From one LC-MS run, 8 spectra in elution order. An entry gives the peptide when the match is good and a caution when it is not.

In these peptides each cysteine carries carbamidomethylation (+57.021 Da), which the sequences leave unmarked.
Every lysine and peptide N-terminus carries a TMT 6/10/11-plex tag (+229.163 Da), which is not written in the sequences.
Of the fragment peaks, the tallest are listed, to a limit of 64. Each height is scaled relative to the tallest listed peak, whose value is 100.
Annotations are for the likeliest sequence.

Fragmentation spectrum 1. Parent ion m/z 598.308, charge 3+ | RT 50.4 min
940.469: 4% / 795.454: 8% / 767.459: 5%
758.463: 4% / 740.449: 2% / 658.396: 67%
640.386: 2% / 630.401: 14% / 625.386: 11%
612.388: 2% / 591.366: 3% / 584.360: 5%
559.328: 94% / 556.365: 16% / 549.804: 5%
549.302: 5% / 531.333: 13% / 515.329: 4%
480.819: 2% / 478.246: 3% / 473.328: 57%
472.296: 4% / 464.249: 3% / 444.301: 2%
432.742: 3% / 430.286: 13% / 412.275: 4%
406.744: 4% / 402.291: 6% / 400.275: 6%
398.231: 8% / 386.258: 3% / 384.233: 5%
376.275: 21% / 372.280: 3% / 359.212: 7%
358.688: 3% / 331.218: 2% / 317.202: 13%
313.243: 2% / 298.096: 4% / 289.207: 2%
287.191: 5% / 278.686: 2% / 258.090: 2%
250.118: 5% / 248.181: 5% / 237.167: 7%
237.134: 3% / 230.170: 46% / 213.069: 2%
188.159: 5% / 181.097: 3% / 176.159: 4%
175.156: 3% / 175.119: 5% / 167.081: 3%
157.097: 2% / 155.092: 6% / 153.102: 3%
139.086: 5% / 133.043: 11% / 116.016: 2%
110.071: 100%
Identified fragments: 110.071 -> H immonium; 559.328 -> b3; 658.396 -> b4; 473.328 -> y2; 230.170 -> tag ion; 376.275 -> y1; 556.365 -> y3-H3PO4; 630.401 -> a4; 317.202 -> b1; 430.286 -> b2; 531.333 -> a3; 133.043 -> C(cam) immonium; 398.231 -> b5^2; 795.454 -> b5; 237.167 -> y2^2; 402.291 -> a2; 767.459 -> a5; 412.275 -> b2-H2O; 298.096 -> internal HC; 237.134 -> internal VH; 478.246 -> b6^2; 258.090 -> internal CP; 740.449 -> y5-H3PO4; 289.207 -> a1; 278.686 -> y3-H3PO4^2; 640.386 -> b4-H2O
Peptide matches: {"SLEVHCPST(ph)PK": "98%"}
Modifications: phosphorylation on T9; Explained intensity: 78%; Backbone bonds with an ion: 8 of 10

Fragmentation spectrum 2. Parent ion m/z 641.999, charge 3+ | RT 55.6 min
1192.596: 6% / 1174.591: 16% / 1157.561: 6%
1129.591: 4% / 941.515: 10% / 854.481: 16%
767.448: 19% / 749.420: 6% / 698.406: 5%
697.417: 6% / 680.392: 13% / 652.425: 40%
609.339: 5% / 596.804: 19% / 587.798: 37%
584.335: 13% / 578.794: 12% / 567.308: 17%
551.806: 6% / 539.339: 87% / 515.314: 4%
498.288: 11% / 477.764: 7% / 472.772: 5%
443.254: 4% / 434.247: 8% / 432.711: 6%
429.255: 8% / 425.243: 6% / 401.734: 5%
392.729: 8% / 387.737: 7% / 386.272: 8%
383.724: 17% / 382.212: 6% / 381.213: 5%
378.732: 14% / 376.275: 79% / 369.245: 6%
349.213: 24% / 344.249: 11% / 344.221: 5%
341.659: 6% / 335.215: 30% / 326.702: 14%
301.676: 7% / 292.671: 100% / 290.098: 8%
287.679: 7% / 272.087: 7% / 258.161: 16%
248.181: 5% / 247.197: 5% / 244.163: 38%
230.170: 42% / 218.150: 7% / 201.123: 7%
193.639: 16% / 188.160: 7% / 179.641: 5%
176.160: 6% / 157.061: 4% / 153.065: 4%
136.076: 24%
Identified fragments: 292.671 -> b3-H3PO4^2; 539.339 -> y2; 376.275 -> y1; 230.170 -> tag ion; 652.425 -> y3; 587.798 -> b9-H3PO4^2; 349.213 -> b4-H3PO4^2; 136.076 -> Y immonium; 767.448 -> y4; 1174.591 -> b9-H3PO4; 258.161 -> b2^2; 854.481 -> y5; 193.639 -> b1^2; 584.335 -> b3-H3PO4; 498.288 -> b2-NH3; 941.515 -> y6; 392.729 -> b5-H3PO4^2; 290.098 -> internal SSD; 386.272 -> b1; 272.087 -> internal SSD-H2O; 201.123 -> internal LS; 432.711 -> b5-H2O^2; 697.417 -> b4-H3PO4; 341.659 -> b3^2; 609.339 -> p-H3PO4^3; 443.254 -> b6-H3PO4^2; 515.314 -> b2; 1129.591 -> y8
Peptide matches: {"RES(ph)LSTSSDLYK": "99%"}
Modifications: phosphorylation on S3; Explained intensity: 65%; Backbone bonds with an ion: 10 of 11

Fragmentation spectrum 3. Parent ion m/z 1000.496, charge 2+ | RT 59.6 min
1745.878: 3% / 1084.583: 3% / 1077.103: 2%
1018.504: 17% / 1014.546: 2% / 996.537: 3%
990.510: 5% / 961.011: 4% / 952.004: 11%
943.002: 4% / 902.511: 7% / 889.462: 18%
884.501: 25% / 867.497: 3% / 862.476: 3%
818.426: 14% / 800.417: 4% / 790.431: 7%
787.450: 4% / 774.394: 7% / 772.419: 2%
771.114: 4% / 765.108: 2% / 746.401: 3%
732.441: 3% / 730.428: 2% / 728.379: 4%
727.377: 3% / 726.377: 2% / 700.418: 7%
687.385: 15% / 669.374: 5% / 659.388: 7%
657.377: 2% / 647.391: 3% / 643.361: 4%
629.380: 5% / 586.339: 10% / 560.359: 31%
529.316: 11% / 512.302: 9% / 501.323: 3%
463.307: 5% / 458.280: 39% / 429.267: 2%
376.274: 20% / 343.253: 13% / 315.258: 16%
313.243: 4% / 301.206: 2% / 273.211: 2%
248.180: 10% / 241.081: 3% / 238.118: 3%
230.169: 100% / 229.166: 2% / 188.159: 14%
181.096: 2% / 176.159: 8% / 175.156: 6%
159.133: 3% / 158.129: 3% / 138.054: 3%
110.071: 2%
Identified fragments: 230.169 -> tag ion; 458.280 -> b2; 560.359 -> y3; 884.501 -> y7-H3PO4; 376.274 -> y1; 889.462 -> b7; 1018.504 -> b8; 315.258 -> a1; 687.385 -> b5; 818.426 -> b6; 343.253 -> b1; 529.316 -> b3; 586.339 -> b4; 659.388 -> a5; 700.418 -> y5-H3PO4; 790.431 -> a6; 463.307 -> y2; 990.510 -> a8; 629.380 -> y4-H3PO4; 669.374 -> b5-H2O; 787.450 -> y6-H3PO4; 800.417 -> b6-H2O; 1084.583 -> y9-H3PO4; 501.323 -> a3
Peptide matches: {"IDAGTMAEPSAS(ph)PSK": "65%", "IDAGTMAEPS(ph)ASPSK": "30%"}
The doubt is over which residue is modified.

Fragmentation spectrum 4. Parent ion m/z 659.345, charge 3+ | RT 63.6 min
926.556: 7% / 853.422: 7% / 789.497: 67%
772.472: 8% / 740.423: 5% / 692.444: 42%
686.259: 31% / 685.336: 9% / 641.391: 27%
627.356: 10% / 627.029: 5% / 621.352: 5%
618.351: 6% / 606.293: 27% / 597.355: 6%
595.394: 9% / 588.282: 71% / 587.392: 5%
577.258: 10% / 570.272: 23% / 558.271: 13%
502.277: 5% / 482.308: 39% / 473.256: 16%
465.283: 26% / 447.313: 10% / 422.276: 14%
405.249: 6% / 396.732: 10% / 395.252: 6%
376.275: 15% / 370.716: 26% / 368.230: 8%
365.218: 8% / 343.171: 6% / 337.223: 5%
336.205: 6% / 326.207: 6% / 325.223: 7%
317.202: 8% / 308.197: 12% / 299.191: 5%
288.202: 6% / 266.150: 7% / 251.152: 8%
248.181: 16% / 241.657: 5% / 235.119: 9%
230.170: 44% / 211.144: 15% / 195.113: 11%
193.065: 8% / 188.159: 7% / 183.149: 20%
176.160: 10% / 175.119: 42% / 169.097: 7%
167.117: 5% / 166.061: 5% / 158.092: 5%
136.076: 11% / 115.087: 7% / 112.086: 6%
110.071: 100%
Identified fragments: 110.071 -> H immonium; 588.282 -> b4-H3PO4; 789.497 -> y7; 230.170 -> tag ion; 692.444 -> y6; 175.119 -> y1; 482.308 -> y4; 686.259 -> b4; 465.283 -> y4-NH3; 183.149 -> internal PL-CO; 473.256 -> b3-H3PO4; 211.144 -> internal PL; 308.197 -> internal PPL; 195.113 -> internal PP; 595.394 -> y5; 235.119 -> internal HP; 685.336 -> b5-H3PO4; 368.230 -> y3-NH3; 317.202 -> b1; 772.472 -> y7-NH3; 365.218 -> internal PPAV; 266.150 -> internal PPA; 169.097 -> internal PA; 926.556 -> y8; 853.422 -> b7-H3PO4; 288.202 -> y2; 112.086 -> R-NH3 immonium; 395.252 -> y7^2; 405.249 -> internal PPLP; 597.355 -> y11^2; 502.277 -> internal PPAVH; 167.117 -> internal PP-CO; 158.092 -> y1-NH3; 241.657 -> y4^2
Peptide matches: {"SSS(ph)DPPAVHPPLPPLR": "65%", "SS(ph)SDPPAVHPPLPPLR": "30%"}
The doubt is over which residue is modified.

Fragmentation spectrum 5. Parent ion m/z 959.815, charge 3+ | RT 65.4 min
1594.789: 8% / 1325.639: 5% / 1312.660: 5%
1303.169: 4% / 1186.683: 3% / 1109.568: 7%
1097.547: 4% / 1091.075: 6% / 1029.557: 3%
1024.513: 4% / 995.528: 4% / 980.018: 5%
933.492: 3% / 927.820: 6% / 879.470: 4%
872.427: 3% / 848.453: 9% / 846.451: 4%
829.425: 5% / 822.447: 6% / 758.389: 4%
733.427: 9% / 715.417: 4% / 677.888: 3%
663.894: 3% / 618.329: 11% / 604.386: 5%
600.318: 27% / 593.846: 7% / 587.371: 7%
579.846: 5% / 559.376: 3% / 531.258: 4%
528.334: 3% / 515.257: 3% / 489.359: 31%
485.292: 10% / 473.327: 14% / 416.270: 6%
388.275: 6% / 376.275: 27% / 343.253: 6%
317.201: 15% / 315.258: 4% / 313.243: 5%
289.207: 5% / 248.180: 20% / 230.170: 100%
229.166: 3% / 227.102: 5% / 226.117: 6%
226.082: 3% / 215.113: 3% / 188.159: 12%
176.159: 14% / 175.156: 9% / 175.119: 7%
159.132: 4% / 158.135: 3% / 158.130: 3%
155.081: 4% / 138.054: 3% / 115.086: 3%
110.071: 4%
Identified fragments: 230.170 -> tag ion; 489.359 -> y2; 600.318 -> b4-NH3; 376.275 -> y1; 317.201 -> b1; 485.292 -> b3-H2O; 848.453 -> y5; 733.427 -> y4; 593.846 -> b8-NH3^2; 1109.568 -> y7; 587.371 -> internal GTAK; 416.270 -> b2; 388.275 -> a2; 604.386 -> y3; 829.425 -> b7-NH3; 1325.639 -> y9; 289.207 -> a1; 758.389 -> b6-NH3; 846.451 -> b7; 715.417 -> y4-H2O; 995.528 -> y6; 677.888 -> b10-NH3^2; 1186.683 -> b8-NH3
Peptide matches: {"SVSNGTAKPAT(ph)SENFDEDLK": "50%", "SVS(ph)NGTAKPATSENFDEDLK": "25%", "SVSNGT(ph)AKPATSENFDEDLK": "5%", "SVSNGTAKPATS(ph)ENFDEDLK": "5%"}
The doubt is over which residue is modified.

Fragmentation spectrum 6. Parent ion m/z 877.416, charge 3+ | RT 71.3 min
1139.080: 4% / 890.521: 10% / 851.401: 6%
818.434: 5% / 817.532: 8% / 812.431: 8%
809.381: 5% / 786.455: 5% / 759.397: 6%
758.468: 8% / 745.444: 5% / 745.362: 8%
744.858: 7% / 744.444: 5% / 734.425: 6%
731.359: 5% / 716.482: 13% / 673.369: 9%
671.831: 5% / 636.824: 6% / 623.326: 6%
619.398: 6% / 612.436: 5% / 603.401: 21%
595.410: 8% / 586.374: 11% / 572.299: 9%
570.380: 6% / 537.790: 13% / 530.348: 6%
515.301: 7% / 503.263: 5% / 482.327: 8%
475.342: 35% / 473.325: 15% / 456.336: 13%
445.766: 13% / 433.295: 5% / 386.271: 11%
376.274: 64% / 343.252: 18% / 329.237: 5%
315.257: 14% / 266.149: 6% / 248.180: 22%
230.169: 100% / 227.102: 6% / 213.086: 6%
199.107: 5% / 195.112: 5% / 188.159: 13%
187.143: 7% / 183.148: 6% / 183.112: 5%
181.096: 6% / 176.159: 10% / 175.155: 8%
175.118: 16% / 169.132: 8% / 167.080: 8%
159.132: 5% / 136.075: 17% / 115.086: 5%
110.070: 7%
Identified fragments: 230.169 -> tag ion; 376.274 -> y1; 475.342 -> y2; 603.401 -> y3; 136.075 -> Y immonium; 445.766 -> b5^2; 716.482 -> y4; 537.790 -> b7-H3PO4^2; 586.374 -> y3-NH3; 386.271 -> b1; 890.521 -> b5; 595.410 -> b3-NH3; 817.532 -> y5; 758.468 -> b4-NH3; 482.327 -> b2-NH3; 612.436 -> b3
Peptide matches: {"RIIYDS(ph)DSES(ph)EETLQVK": "50%", "RIIYDS(ph)DS(ph)ESEETLQVK": "45%"}
The doubt is over which residue is modified.

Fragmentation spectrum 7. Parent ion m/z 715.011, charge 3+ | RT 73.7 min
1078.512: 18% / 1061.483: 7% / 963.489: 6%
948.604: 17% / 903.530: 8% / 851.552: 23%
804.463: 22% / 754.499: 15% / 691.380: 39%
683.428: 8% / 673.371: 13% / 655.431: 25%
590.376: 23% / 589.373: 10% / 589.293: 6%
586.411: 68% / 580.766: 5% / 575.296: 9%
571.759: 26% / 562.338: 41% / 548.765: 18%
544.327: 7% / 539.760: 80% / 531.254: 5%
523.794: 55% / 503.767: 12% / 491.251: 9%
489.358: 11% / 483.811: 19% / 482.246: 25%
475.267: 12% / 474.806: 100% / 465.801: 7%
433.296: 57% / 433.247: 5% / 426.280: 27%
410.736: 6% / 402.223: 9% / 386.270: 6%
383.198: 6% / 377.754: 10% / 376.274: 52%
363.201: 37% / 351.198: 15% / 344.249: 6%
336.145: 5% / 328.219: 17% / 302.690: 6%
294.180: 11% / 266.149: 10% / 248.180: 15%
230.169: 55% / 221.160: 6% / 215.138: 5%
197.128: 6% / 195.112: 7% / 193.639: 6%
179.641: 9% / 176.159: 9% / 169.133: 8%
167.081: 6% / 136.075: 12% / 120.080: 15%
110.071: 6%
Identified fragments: 433.296 -> y2; 230.169 -> tag ion; 376.274 -> y1; 562.338 -> y3; 691.380 -> y4; 571.759 -> b7-H3PO4^2; 804.463 -> y5; 120.080 -> F immonium; 673.371 -> y4-H2O; 136.075 -> Y immonium; 903.530 -> y6; 544.327 -> y3-H2O; 193.639 -> b1^2; 386.270 -> b1; 383.198 -> b4-H3PO4^2
Peptide matches: {"RM(ox)YS(ph)FDDVLEEGK": "99%"}
Modifications: oxidation on M2 and phosphorylation on S4; Explained intensity: 30%; Backbone bonds with an ion: 7 of 12

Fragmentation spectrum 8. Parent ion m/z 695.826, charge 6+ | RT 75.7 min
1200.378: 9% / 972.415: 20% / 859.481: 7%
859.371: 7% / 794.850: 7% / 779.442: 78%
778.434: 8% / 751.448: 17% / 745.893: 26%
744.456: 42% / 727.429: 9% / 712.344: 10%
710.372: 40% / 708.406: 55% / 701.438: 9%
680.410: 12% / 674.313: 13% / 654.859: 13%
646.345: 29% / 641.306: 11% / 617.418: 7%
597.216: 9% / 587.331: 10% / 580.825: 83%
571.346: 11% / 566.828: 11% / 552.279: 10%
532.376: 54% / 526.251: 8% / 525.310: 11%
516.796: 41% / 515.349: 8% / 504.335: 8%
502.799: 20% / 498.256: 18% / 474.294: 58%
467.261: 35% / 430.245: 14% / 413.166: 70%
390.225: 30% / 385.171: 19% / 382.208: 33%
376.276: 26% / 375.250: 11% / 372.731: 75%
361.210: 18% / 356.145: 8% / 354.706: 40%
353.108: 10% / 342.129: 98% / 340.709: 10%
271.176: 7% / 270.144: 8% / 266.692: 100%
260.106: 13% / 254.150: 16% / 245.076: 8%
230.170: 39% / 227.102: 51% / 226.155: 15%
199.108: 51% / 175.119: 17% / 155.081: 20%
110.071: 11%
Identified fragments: 266.692 -> y2^2; 342.129 -> internal PED; 580.825 -> b9^2; 779.442 -> b5; 372.731 -> y4^2; 413.166 -> internal PEDA; 474.294 -> b2; 708.406 -> b4; 532.376 -> y2; 227.102 -> internal PE; 199.108 -> internal PE-CO; 744.456 -> y4; 516.796 -> b8^2; 710.372 -> b11^2; 354.706 -> b4^2; 230.170 -> tag ion; 467.261 -> b7^2; 382.208 -> internal PGVQ; 390.225 -> b5^2; 646.345 -> b10^2; 745.893 -> b12^2; 972.415 -> y15-H3PO4^2; 155.081 -> internal PG; 361.210 -> b1; 751.448 -> a5; 175.119 -> y1; 254.150 -> internal PGV; 430.245 -> y5^2; 674.313 -> y9^2; 260.106 -> internal QM; 680.410 -> a4; 110.071 -> H immonium; 571.346 -> b3; 641.306 -> internal PGVQMQ; 552.279 -> y7^2; 727.429 -> y4-NH3; 245.076 -> internal ED; 515.349 -> y2-NH3; 526.251 -> internal PEDAI; 356.145 -> internal PEE; 859.371 -> y13-H3PO4^2; 859.481 -> y5; 794.850 -> y12-H3PO4^2
Peptide matches: {"MLPHAPGVQMQAIPEDAIPEES(ph)GDEDEDDPDKR": "99%"}
Modifications: phosphorylation on S22; Explained intensity: 85%; Backbone bonds with an ion: 17 of 32; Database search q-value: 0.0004

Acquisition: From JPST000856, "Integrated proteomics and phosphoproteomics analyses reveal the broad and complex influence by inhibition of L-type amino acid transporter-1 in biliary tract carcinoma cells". Biological source: Homo sapiens. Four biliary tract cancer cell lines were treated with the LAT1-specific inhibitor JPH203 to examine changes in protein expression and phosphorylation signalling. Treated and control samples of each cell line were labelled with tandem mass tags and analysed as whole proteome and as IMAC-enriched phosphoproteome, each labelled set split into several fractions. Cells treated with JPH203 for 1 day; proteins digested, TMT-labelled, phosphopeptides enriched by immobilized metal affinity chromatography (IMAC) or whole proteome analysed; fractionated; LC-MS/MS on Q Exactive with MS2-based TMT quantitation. The digestion used trypsin. The experiment used Q Exactive as its mass spectrometer.